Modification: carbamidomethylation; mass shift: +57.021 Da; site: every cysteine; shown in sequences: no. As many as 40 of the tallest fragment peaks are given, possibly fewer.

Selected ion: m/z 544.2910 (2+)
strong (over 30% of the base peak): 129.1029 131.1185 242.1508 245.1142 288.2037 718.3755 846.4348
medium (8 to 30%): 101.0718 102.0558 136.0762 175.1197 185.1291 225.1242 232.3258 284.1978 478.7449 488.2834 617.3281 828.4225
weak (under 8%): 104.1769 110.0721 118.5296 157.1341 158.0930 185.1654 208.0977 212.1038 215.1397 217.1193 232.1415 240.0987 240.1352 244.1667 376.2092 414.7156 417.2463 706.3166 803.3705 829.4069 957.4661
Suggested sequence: LQQTEAELR
P(correct): 99%
Modifications: none; Theoretical neutral mass: 1086.5669 Da; Precursor error: +0.5 ppm; Bonds covered: 7 of 8; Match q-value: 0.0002; Protein's organism: Mus musculus
Ions assigned:
Q immonium 101.0718
E immonium 102.0558
y1-NH3 158.0930
y1 175.1197
b2-NH3 225.1242
b2 242.1508
y2 288.2037
y7-H2O^2 414.7156
y3 417.2463
y8-H2O^2 478.7449
y4 488.2834
y5 617.3281
y6 718.3755
y7-H2O 828.4225
y7-NH3 829.4069
y7 846.4348
y8-NH3 957.4661

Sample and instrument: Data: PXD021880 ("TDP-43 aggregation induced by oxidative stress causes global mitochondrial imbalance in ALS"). The sample material stems from Mus musculus. The peptides come from proteins digested with trypsin. Spectrometer: Q Exactive HF. The peak lists were processed by MaxQuant, which moves fragments of known charge to their 1+ m/z.